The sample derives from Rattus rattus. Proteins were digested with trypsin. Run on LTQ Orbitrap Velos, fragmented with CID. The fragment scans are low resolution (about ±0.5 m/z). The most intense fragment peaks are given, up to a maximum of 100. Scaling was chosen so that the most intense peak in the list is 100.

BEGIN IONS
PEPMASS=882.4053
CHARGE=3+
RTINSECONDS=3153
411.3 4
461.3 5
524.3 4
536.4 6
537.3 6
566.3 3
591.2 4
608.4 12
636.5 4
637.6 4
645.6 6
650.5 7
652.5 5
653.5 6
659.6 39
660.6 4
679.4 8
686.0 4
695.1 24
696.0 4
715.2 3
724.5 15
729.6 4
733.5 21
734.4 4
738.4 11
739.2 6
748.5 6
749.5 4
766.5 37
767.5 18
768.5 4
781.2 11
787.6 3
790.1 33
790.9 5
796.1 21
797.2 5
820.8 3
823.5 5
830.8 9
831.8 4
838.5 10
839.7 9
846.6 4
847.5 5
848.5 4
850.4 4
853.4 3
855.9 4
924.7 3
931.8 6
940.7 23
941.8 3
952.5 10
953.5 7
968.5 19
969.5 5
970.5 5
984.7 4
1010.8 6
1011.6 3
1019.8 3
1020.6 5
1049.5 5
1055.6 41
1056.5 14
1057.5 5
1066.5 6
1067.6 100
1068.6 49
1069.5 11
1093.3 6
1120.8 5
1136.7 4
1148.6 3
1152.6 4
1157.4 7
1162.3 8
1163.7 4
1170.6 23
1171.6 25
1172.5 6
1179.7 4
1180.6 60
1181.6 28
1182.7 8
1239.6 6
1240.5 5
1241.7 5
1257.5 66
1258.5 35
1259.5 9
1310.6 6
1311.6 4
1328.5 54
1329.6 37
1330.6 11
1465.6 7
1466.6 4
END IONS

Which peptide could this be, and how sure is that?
{"(+304.21)-TC(+57.02)SLGEDIHASDSSDSAFQSAR": 0.99}

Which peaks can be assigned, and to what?
1067.6 = b7; 1257.5 = y12; 1180.6 = b8; 1328.5 = y13; 1068.6 = b7 13C; 1055.6 = y10; 659.6 = b9²⁺; 766.5 = y7 or b4; 1329.6 = y13 13C; 1258.5 = y12 13C; 790.1 = y15²⁺; 1181.6 = b8 13C; 695.1 = b10²⁺; 940.7 = y18²⁺ or b15²⁺; 1170.6 = y11; 796.1 = b12²⁺; 733.5 = y14²⁺; 968.5 = y9; 724.5 = y14-H2O²⁺; 1056.5 = y10 13C; 608.4 = y5; 738.4 = b11²⁺; 838.5 = y16-H2O²⁺; 952.5 = b6; 679.4 = y6; 953.5 = b6 13C; 653.5 = b3; 847.5 = y16²⁺; 969.5 = y9 13C; 823.5 = b5; 461.3 = y4; 566.3 = b2